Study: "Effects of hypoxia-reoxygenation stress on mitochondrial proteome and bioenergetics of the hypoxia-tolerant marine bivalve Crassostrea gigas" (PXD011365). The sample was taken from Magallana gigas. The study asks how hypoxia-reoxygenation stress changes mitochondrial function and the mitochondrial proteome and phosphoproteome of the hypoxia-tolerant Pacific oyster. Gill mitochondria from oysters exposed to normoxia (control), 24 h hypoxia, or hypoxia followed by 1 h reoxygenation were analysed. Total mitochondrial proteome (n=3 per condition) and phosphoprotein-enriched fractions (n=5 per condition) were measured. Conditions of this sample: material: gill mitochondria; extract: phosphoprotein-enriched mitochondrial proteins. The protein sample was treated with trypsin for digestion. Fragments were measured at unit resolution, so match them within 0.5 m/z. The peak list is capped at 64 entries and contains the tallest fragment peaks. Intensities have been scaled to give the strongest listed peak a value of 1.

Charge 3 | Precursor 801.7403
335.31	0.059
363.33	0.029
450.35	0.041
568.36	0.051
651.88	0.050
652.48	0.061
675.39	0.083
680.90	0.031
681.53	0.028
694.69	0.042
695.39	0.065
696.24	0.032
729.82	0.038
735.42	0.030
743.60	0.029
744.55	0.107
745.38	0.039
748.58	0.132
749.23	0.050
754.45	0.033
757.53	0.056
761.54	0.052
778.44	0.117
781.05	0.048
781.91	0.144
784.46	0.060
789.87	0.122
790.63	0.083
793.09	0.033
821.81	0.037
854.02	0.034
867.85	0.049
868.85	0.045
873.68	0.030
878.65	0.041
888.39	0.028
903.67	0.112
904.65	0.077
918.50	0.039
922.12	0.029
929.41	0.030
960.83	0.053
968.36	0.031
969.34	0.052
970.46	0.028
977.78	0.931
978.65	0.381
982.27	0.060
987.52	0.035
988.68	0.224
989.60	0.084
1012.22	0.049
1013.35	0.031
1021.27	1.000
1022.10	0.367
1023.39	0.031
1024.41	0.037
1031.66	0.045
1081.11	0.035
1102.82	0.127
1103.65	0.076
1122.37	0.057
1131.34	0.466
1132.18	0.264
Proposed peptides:
1) AAGYSPTLETFNHALMGLVWPK 0.90
Calculated mass: 2402.2093 Da | Precursor error: -4.2 ppm | Bonds covered: 8 of 21 | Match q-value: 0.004 | Protein: Uncharacterized protein (A0A8W8IGH8) | Precursor neutral mass: 2402.199 Da | Stretches of unproven order: P6-T7, L8-E9, T10-H13, A14-V19, W20-K22
Interpreted peaks:
450.35 b5
675.39 y18-H2O+++ or y18-NH3+++
695.39 b13++
748.58 y13-H2O++ or y20-H2O+++
757.53 y13++
778.44 b15-H2O++ or y21+++
878.65 y15++
977.78 y17++
987.52 b19++
1021.27 y18++
1102.82 y19++
1131.34 y20++